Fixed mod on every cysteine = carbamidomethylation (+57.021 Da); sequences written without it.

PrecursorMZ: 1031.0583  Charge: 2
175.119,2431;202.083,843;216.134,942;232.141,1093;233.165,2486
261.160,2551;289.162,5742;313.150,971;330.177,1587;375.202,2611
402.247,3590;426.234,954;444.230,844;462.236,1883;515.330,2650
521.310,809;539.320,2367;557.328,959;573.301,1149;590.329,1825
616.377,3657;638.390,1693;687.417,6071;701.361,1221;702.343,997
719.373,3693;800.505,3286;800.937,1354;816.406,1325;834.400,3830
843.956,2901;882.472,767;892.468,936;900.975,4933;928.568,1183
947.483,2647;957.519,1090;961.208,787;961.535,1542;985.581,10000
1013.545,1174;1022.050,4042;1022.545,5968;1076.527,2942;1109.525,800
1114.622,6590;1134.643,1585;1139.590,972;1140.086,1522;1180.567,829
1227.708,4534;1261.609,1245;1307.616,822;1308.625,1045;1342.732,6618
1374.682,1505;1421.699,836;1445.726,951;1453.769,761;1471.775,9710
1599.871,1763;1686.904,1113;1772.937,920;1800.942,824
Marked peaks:
ion	m/z
y1	175.119
y2	232.141
y3	289.162
y4	402.247
y5	515.330
y6	616.377
y7	687.417
y8	800.505
y10	985.581
y11	1114.622
y12	1227.708
y13	1342.732
y14	1471.775
y15	1599.871
y16	1686.904
y16++	843.956
y17	1800.942
y17++	900.975
y18++	957.519
b2	261.160
b3	375.202
b4	462.236
b5	590.329
b6	719.373
b7	834.400
b8	947.483
b9	1076.527
b11	1261.609
b12	1374.682
b13	1445.726
b16	1772.937
y14-H2O	1453.769
y17-NH3++	892.468
b5-NH3	573.301
b6-H2O	701.361
b6-NH3	702.343
a2	233.165
precursor-H2O++	1022.050
precursor-NH3++	1022.545
int(NS)	202.083
int(SK)	216.134
int(NSK)	330.177
Ranking:
#1 FLNSKEDLEGQIATLLGGR (secure)
Modified residues: none
Precursor error: +5.7 ppm
Share of listed intensity explained: 83%
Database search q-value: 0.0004
Precursor neutral mass: 2060.102 Da
Order taken from the database: G10-Q11

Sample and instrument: For digestion, trypsin was used. Spectra were recorded on Q Exactive using HCD fragmentation.